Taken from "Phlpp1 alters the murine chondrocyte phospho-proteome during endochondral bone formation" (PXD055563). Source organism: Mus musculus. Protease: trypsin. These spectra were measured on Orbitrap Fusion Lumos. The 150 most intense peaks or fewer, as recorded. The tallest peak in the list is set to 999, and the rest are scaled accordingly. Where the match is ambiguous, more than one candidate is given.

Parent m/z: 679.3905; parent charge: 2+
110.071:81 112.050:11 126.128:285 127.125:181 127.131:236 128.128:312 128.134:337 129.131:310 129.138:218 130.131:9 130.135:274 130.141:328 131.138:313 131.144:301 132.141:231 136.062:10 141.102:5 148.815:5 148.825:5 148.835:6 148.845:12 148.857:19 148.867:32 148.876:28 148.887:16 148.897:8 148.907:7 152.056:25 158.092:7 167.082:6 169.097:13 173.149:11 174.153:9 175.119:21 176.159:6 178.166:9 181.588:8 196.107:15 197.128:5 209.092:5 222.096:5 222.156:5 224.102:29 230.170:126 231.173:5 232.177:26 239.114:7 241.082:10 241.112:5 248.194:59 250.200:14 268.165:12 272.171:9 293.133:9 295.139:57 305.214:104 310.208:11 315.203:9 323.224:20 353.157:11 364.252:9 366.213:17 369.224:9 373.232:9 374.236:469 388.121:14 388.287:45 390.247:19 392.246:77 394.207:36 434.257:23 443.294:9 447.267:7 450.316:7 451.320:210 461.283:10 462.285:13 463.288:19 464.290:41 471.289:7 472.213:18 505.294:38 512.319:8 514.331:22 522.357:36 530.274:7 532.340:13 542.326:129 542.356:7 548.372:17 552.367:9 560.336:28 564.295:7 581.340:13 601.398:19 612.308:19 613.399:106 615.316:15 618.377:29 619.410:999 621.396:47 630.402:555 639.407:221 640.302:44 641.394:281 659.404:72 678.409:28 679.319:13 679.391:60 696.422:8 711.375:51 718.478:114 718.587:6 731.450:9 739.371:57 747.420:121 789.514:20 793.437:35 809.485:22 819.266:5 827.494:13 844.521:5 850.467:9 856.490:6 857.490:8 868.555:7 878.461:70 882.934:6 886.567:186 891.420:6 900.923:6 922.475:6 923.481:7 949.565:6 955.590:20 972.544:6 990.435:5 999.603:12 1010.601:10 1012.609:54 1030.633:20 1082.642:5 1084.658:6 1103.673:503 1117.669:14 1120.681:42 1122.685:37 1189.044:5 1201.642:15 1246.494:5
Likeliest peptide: (+304.21)-S(+79.97)PAVPAK(+304.21)
Certainty: very strong
Elemental formula: C46[13C]14H103N10[15N]4O18P
Error: +0.1 ppm
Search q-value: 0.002
Source protein: Serine/arginine repetitive matrix protein 1 (Srrm1, Q52KI8)
Neutral mass: 1356.766 Da
Residues whose order the peaks leave open: none
Peak labels: 451.320 y1, 522.357 y2, 619.410 y3, 718.478 y4, 789.514 y5, 886.567 y6, 472.213 b1, 640.302 b3, 739.371 b4, 601.398 y3-18, 471.289 b2-98, 542.326 b3-98, 641.394 b4-98, 809.485 b6-98, 612.308 a3, 711.375 a4, 630.402 precursor-98^2+, 679.391 precursor^2+, 141.102 internal PA-28, 169.097 internal PA, 197.128 internal VP, 268.165 internal PAV, 305.214 whole tag, 126.128 reporter ion, 127.125 reporter ion, 127.131 reporter ion, 128.128 reporter ion, 128.134 reporter ion, 129.131 reporter ion, 129.138 reporter ion, 130.131 reporter ion, 130.135 reporter ion, 130.141 reporter ion, 131.138 reporter ion, 131.144 reporter ion, 132.141 reporter ion